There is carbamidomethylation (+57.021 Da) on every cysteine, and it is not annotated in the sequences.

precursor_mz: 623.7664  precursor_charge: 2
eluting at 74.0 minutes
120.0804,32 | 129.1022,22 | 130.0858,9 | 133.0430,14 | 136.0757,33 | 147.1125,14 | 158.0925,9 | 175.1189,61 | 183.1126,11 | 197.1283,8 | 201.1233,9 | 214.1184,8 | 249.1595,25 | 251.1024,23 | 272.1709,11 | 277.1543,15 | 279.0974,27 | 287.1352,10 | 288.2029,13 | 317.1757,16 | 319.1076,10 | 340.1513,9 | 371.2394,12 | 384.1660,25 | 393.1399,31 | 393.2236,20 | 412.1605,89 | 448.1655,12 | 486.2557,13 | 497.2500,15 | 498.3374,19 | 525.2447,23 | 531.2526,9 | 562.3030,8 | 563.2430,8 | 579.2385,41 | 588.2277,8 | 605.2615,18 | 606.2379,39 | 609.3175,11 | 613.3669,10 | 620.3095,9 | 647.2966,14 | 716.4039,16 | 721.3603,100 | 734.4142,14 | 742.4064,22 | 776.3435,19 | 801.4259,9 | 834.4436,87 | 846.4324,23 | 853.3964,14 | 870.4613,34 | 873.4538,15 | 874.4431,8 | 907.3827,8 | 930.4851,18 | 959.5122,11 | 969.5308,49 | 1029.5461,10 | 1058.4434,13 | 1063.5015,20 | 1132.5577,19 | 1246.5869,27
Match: [Gln->pyro-Glu]-QVEMEEDDLR
Conf.: probable, 90%
Mods: cyclisation to pyroglutamate on the N-terminus
Formula: C50H79N13O22S
Calculated mass: 1245.5183 Da
Error: -0.1 ppm
Explained intensity: 11%
Bonds covered: 5 of 9
From protein: Secreted protein (g.15617, A0A1B6G8J0)
Neutral mass: 1245.518 Da
Order not shown by the fragments: Q1-E3, E6-D8
Fragment assignments: 158.0925 = y1-NH3 | 175.1189 = y1 | 183.1126 = a2 | 288.2029 = y2 | 340.1513 = b3 | 647.2966 = y5 | 776.3435 = y6 | 907.3827 = y7

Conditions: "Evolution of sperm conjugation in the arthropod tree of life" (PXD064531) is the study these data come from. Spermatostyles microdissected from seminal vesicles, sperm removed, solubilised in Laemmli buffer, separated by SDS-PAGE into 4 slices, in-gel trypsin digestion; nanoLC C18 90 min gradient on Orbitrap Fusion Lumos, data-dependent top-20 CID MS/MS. Recorded for this sample: organism: Cuerna striata; material: spermatostyles (pooled from several males); extract: SDS-PAGE gel slice, in-gel tryptic digest; fraction: gel slice 4. Protein digestion was performed with trypsin. Instrument: Orbitrap Fusion Lumos.